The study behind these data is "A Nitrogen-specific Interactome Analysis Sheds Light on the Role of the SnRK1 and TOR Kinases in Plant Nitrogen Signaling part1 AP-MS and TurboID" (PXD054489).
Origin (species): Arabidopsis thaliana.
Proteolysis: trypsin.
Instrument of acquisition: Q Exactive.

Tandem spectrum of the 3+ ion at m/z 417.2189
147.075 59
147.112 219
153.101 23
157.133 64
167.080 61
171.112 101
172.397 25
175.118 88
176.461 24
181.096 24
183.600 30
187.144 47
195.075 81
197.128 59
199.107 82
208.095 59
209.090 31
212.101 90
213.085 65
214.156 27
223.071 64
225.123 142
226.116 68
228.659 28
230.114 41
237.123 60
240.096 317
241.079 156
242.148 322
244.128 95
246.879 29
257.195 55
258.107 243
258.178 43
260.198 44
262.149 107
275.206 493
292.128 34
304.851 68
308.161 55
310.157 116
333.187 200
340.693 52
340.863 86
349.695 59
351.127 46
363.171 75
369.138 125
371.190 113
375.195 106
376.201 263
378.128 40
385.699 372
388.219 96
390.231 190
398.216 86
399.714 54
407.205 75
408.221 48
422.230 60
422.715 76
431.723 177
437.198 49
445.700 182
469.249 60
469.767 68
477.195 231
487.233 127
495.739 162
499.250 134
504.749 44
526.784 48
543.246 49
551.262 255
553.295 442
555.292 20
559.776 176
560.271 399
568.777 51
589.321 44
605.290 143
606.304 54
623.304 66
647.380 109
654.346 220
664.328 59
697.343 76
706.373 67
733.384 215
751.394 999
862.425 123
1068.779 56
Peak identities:
- 751.394: y6
- 275.206: y2
- 553.295: y4
- 560.271: y9-NH3++
- 242.148: b2
- 240.096: int(QE-H2O)
- 376.201: y6++
- 258.107: int(QE)
- 477.195: int(PTYD)
- 654.346: y5
- 147.112: y1
- 733.384: y6-H2O
- 390.231: y3
- 559.776: y9-H2O++
- 605.290: int(PTYDK)
- 225.123: b2-NH3
- 499.250: b4
- 862.425: y7-NH3
- 371.190: b3
- 171.112: int(PT-CO)
- 244.128: int(DK)
- 199.107: int(PT)
- 697.343: b6
- 226.116: int(QP)
- 257.195: y2-H2O
- 568.777: y9++
- 504.749: y8++
- 258.178: y2-NH3
- 230.114: int(QE-CO)
- 214.156: a2
- 181.096: int(PT-H2O)
Putative IDs:
  LQEQPTYDKK - high, 99%
Monoisotopic mass: 1248.6350 Da; Error: -0.1 ppm; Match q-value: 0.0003; Order not fixed by the main ion series: none